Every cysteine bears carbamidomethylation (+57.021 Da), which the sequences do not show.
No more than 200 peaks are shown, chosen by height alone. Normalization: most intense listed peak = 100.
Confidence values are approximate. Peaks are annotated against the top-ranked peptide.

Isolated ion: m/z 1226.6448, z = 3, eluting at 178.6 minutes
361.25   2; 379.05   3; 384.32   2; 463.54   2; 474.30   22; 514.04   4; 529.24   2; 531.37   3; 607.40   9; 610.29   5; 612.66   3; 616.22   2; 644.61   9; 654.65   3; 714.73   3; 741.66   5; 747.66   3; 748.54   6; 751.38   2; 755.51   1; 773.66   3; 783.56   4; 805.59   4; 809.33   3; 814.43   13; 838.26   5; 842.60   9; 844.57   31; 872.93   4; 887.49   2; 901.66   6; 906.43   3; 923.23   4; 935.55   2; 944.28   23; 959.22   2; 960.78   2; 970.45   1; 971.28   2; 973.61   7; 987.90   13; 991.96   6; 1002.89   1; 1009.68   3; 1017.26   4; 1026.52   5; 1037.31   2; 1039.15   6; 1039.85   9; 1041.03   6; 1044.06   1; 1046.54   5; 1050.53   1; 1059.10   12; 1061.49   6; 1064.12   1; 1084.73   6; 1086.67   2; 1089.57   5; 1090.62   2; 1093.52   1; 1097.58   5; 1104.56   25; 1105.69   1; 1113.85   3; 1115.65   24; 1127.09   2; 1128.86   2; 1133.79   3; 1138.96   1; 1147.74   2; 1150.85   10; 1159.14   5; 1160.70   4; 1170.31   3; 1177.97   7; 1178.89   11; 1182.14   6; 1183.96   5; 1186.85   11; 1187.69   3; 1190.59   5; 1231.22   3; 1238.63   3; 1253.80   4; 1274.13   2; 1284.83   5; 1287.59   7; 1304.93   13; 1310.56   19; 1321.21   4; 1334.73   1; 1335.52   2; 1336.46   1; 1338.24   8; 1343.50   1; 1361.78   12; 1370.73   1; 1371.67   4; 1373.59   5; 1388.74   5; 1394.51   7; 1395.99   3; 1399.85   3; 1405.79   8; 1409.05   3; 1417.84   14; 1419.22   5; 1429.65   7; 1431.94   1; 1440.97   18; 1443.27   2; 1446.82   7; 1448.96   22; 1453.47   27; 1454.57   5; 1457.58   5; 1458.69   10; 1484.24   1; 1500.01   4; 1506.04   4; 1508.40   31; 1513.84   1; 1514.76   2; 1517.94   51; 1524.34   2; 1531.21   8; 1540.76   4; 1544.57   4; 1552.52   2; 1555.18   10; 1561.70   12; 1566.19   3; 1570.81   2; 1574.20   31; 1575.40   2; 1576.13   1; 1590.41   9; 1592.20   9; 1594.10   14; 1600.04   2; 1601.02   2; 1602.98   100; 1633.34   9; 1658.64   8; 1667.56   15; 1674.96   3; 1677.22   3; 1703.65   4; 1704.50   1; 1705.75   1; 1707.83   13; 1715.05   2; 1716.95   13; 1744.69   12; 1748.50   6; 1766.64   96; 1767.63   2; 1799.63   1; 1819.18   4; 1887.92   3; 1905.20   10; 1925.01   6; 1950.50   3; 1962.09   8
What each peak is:
y4 474.30
y5 531.37
y6 644.61
y8 844.57
y10 1104.56
y12 1304.93
y13 1361.78
y14 1448.96
y15 1561.70
y16 1674.96
y20^2 1017.26
b13 1388.74
b18 1905.20
b20^2 1059.10
b22^2 1159.14
b27^2 1417.84
b28^2 1453.47
b29^2 1517.94
b30^2 1574.20
b31^2 1602.98
b32^2 1667.56
b33^2 1716.95
b34^2 1766.64
b18-H2O^2 944.28
b23-H2O^2 1178.89
b31-H2O^2 1594.10
b32-H2O^2 1658.64
b33-H2O^2 1707.83
b21^2 or b10-H2O 1115.65
y10 M+1 1105.69
Peptide call: QAVLYVDSQEAALKESGDVLLSGAEIFAELGEVVK
Match probability: 0.99
Mods: none; Precursor error: +1.0 ppm; Bond coverage: 17 of 34; From protein: Ketimine reductase mu-crystallin (CRYM, Q2KHX6); Organism: Bos taurus; Precursor neutral mass: 3676.913 Da

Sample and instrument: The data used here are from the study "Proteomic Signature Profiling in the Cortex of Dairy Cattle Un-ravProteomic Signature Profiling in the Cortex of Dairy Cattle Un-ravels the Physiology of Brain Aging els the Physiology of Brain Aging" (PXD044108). The sample originates from Bos taurus. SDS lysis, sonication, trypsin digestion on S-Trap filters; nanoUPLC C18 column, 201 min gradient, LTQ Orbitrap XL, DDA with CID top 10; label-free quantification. Conditions of this sample: material: brain cortex; health: healthy; treatment: adult (7-12 years). Cleavage enzyme: trypsin. Fragmentation by CID. MS2 resolution: low (0.5 m/z tolerance).